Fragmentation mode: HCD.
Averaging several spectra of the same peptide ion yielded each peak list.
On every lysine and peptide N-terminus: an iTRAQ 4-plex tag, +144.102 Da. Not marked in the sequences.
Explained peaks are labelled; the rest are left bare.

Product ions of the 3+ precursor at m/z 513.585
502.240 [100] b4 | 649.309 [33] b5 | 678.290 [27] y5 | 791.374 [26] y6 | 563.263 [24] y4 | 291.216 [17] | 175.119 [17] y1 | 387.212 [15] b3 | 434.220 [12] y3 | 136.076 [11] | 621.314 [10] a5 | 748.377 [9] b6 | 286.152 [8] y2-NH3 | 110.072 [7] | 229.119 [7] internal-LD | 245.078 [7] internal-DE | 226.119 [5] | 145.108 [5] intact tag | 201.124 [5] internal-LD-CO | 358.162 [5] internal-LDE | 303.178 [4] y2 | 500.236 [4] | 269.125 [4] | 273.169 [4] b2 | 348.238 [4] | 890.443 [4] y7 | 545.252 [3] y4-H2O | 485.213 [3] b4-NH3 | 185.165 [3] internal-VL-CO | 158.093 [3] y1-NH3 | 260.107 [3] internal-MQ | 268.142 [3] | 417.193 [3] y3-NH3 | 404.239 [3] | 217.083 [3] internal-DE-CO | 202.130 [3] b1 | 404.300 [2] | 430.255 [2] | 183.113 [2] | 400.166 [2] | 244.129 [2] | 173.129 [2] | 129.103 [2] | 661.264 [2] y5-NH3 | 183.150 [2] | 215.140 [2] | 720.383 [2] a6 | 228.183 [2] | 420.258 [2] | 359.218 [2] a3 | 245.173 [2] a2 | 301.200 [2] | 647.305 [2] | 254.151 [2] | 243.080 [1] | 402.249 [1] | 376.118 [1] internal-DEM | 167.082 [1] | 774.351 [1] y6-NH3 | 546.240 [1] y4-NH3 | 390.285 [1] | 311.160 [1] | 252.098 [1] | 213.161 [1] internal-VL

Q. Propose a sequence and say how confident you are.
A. GANDFVLDEMQR (confidence 99%)

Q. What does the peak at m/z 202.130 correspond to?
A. The peak at m/z 202.130 comes from b1, that is, the first residue (G), charge 1+.

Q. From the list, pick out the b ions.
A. b1, b2, b3, b4, b5 and b6.